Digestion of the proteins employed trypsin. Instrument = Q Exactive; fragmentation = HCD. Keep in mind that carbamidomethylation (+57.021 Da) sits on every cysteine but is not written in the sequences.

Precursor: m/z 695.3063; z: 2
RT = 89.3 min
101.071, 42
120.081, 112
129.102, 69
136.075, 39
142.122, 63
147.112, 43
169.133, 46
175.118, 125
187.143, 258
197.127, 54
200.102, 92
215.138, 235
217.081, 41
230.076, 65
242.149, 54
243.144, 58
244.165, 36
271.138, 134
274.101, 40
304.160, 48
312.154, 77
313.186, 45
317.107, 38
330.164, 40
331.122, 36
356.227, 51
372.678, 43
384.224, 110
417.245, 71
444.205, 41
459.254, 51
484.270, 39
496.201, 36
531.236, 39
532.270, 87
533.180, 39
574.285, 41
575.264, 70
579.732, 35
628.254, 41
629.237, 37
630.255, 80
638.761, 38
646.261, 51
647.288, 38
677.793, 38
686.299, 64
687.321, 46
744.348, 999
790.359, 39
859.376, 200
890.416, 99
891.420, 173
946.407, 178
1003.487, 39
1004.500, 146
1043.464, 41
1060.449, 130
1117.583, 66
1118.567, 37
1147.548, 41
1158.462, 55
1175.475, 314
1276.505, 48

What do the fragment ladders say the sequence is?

The precursor's neutral mass is 1388.598 Da, given m/z 695.3063 and charge 2+.

For the y series, read from the C-terminus and start from water plus a proton (19.018):
y1 175.118: +156.100 = R
y2 304.160: +129.042 = E
y3 417.245: +113.085 = L/I
y4 532.270: +115.025 = D
y6 744.348: +212.078 = tentatively D + P, order unknown
y7 859.376: +115.028 = D
y8 946.407: +87.031 = S
y9 1060.449: +114.042 = N
y10 1175.475: +115.026 = D
Going from the last y ion to the whole peptide (MH+): 214.13 = tentatively L/I + T, order unknown

b series, read from the N-terminus, starting from a proton (1.007):
b2 215.138: +214.131 = tentatively L/I + T, order unknown
b3 330.164: +115.026 = D
b4 444.205: +114.041 = N
b5 531.236: +87.031 = S
b6 646.261: +115.025 = D

Combined: <214.131>DNSD<212.078>DLER. These steps give only the mass of each gap. Leu and Ile weigh the same, so both are written L.

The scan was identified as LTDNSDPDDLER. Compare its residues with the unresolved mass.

214.131: LT, 214.132 by calculation
212.078: PD, 212.080 by calculation
Total: 1388.606 Da calculated, 1388.598 Da from the precursor.

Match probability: 99%
Assigned peaks:
y1 175.118
a2 187.143
b2-H2O 197.127
b2 215.138
internal-TD 217.081
internal-DN 230.076
y2 304.160
b3-H2O 312.154
internal-DNS 317.107
b3 330.164
internal-TDN 331.122
y6(2+) 372.678
y3 417.245
b4 444.205
b5 531.236
y4 532.270
y10-NH3(2+) 579.732
b6-H2O 628.254
b6-NH3 629.237
y11-NH3(2+) 630.255
y11(2+) 638.761
b6 646.261
precursor-H2O(2+) 686.299
y6 744.348
y7 859.376
y8 946.407
y9 1060.449
y10 1175.475